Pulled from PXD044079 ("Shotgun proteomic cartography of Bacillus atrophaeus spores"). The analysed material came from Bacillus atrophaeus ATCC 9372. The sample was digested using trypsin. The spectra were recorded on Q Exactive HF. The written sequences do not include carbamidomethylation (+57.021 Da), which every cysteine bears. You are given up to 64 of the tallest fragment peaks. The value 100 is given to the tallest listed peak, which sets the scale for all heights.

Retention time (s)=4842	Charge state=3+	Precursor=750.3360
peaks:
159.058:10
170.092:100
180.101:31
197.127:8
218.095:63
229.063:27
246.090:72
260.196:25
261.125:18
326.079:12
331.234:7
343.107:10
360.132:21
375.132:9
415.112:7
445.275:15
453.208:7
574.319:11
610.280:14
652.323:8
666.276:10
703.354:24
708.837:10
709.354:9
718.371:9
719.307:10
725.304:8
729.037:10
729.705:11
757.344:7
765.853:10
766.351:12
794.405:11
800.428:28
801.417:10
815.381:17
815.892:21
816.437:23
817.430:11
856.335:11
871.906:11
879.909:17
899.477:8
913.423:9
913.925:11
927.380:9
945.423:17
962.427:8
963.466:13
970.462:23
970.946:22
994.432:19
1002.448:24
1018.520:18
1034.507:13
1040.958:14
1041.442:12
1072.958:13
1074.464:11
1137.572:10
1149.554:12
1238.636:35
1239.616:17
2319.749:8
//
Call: NMNMEVNNHMAM[+15.9949]IEENAIK (favoured, 70%) or NMNMEVNNHM[+15.9949]AMIEENAIK (outside chance, 25%)
Positional isomers that this scan does not fully resolve.
From protein: Translation initiation factor IF-2 (infB, A0ABM5LWF1) | Location: 26-44 | Species: Bacillus atrophaeus | Neutral mass: 2247.986 Da
Assigned peaks (first sequence): y2 260.196; y3 331.234; y4 445.275; y5 574.319; y6 703.354; y7 816.437; y8 963.466; y9 1034.507; y12²⁺ 708.837; y13²⁺ 765.853; y14²⁺ 815.381; y15²⁺ 879.909; y16²⁺ 945.423; y17²⁺ 1002.448; b2 246.090; b3 360.132; y8-CH4SO 899.477; y13-NH3²⁺ 757.344; y16-CH4SO²⁺ 913.423; b2-NH3 229.063; b3-NH3 343.107; a2 218.095; int. NME 375.132; y13²⁺ isotope 766.351; y16-CH4SO²⁺ isotope 913.925